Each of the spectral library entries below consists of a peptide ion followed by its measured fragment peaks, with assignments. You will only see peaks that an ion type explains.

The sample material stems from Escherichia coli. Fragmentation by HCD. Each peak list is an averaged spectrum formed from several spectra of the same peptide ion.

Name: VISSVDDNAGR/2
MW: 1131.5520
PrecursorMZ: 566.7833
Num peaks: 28
101.071 31 AG-CO internal
112.087 28 imm R-NH3
129.066 19 AG internal
147.076 26 SS-CO internal
158.092 73 y1-NH3
159.113 29 SV-CO internal
173.128 23 IS-CO internal
175.071 31 SS internal
175.119 268 y1
185.165 929 a2
186.087 24 NA internal
187.107 28 SV internal
201.123 48 IS internal
213.160 261 b2
232.140 35 y2
300.191 28 b3
303.177 35 y3
369.213 26 b4-H2O
400.194 30 y4-NH3
417.220 246 y4
532.247 223 y5
647.273 272 y6
746.341 120 y7
833.373 177 y8
902.394 55 y9-H2O
903.387 48 y9-NH3
920.406 999 y9
1033.483 39 y10
Confidence: near certain, 99%

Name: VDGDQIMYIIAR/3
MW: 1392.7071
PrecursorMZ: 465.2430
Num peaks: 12
104.053 595 imm M
136.076 999 imm Y
158.092 102 y1-NH3
175.119 819 y1
187.108 83 a2
246.156 282 y2
359.240 789 y3
416.140 222 DGDQ internal
472.324 664 y4
515.210 192 b5
635.386 982 y5
766.424 405 y6
Confidence: near certain, 99%

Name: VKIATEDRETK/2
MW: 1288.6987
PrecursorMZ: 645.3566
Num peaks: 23
102.055 64 imm E
129.102 999 y1-H2O
130.086 127 y1-NH3
147.112 181 y1
173.092 102 AT internal
228.170 215 b2
248.159 99 y2
323.245 22 b3-H2O
341.255 88 b3
379.201 17 b7++
523.262 20 y9-NH3++
531.772 98 y9++
533.305 43 y4
595.819 114 y10++
636.353 47 parent-H2O++
636.842 64 parent-NH3++
648.333 22 y5
777.377 25 y6
878.419 136 y7
949.453 289 y8
1042.545 17 b9
1044.525 17 y9-H2O
1062.540 390 y9
Confidence: near certain, 99%

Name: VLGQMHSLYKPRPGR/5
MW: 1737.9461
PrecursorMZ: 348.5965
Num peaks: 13
136.077 300 imm Y
185.166 343 a2
186.089 396 GQ internal
269.109 189 MH internal
291.679 360 y5++
404.235 447 y10+++
437.259 300 y7++
447.914 280 y11+++
493.800 229 y8++
509.609 785 y13+++
537.318 999 y9++
605.846 492 y10++
671.366 321 y11++
Confidence: near certain, 99%